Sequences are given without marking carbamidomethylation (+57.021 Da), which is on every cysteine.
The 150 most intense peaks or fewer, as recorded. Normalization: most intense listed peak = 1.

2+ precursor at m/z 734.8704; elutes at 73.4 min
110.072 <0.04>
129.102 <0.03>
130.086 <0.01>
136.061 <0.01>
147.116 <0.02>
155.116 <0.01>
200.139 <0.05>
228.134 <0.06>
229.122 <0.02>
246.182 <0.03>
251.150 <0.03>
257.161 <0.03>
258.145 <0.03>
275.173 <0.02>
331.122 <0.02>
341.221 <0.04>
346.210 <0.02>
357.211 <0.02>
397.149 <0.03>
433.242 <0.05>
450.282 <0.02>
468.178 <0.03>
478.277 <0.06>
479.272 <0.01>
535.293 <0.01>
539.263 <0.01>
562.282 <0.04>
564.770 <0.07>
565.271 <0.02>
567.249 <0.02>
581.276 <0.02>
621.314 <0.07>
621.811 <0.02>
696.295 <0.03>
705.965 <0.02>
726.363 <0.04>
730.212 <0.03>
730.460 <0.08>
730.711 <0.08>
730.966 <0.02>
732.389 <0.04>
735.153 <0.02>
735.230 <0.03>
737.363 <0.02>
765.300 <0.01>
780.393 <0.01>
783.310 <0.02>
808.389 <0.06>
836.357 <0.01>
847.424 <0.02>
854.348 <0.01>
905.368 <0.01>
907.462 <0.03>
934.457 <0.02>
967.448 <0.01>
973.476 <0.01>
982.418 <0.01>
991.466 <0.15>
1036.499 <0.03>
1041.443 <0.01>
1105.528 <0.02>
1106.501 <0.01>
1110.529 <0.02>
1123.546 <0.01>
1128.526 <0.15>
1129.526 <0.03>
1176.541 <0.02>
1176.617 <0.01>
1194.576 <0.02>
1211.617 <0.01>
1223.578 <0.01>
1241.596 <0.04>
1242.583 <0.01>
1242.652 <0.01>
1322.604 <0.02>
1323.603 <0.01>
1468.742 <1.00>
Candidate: NIIHGSDAVESAQK, 0.99
Modified residues: none
Calculated mass: 1467.7318 Da
Explained intensity: 78%
Backbone bonds with an ion: 11 of 13
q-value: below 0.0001
Neutral mass: 1467.726 Da
Matched peaks:
* 1468.74 = prec
* 991.47 = y(10)
* 1128.53 = y(11)
* 621.31 = y(12)++
* 564.77 = y(11)++
* 478.28 = b(4)
* 228.13 = b(2)
* 808.39 = b(8)
* 200.14 = a(2)
* 433.24 = y(4)
* 1241.60 = y(12)
* 562.28 = y(5)
* 726.36 = prec-NH3++
* 732.39 = y(7)
* 341.22 = b(3)
* 110.07 = imm. H
* 1129.53 = y(11) isotope
* 907.46 = b(9)
* 397.15 = internal-HGSD
* 129.10 = y(1)-H2O
* 258.15 = y(2)-NH3
* 1036.50 = b(10)
* 251.15 = internal-IH
* 257.16 = y(2)-H2O
* 737.36 = b(7)
* 934.46 = y(9)
* 1110.53 = y(11)-H2O
* 450.28 = a(4)
* 331.12 = internal-GSDA
* 346.21 = y(3)
* 847.42 = y(8)
* 1194.58 = b(12)
* 275.17 = y(2)
* 621.81 = y(12)++ isotope
* 565.27 = y(11)++ isotope
* 1105.53 = b(11)-H2O
* 535.29 = b(5)
* 130.09 = y(1)-NH3
* 973.48 = y(10)-H2O
* 1123.55 = b(11)
* 1106.50 = b(11)-NH3
* 1223.58 = y(12)-H2O

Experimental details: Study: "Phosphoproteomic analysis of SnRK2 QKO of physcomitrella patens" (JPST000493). Experimental condition: organism: Physcomitrella patens. Enzyme used for proteolysis: trypsin. The instrument was TripleTOF 5600.